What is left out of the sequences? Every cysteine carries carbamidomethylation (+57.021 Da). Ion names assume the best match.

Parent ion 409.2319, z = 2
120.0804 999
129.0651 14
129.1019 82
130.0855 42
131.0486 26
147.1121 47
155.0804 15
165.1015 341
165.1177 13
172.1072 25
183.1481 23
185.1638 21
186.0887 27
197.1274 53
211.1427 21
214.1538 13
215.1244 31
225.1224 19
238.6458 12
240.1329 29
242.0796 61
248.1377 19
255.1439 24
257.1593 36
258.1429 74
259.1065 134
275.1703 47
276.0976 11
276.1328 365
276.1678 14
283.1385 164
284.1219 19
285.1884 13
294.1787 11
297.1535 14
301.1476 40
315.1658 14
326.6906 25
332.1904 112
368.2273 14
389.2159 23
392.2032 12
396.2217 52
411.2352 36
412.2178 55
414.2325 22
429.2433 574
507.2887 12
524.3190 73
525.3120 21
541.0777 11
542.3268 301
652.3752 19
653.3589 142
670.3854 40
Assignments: 147.1121 is y1 +K, 275.1703 is y2 +Q, 332.1904 is y3 +G, 429.2433 is y4 +P, 215.1244 is y4²⁺, 542.3268 is y5 +L, 670.3854 is y6 +Q, 276.1328 is b2 +FQ, 389.2159 is b3 +L, 129.1019 is y1-H2O, 130.0855 is y1-NH3, 257.1593 is y2-H2O, 258.1429 is y2-NH3, 315.1658 is y3-NH3, 411.2352 is y4-H2O, 412.2178 is y4-NH3, 653.3589 is y6-NH3, 259.1065 is b2-NH3, 248.1377 is a2, 155.0804 is int PG, 183.1481 is int LP-CO, 211.1427 is int LP, 283.1385 is int PGQ, 396.2217 is int QLPG, 120.0804 is immonium F
Peptide candidates:
#1 FQLPGQK 99%
PTMs: none
Elemental formula: C38H60N10O10
Matched intensity: 77%
Neutral mass: 816.449 Da
Order taken from the database: none

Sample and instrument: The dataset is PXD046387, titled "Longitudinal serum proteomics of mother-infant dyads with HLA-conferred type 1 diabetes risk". Species: Homo sapiens. Recorded for this sample: material: serum; clinical group: HLA-conferred type 1 diabetes risk; time: time of delivery. Proteolysis was carried out with trypsin. MS instrument: Q Exactive HF | fragmentation: HCD.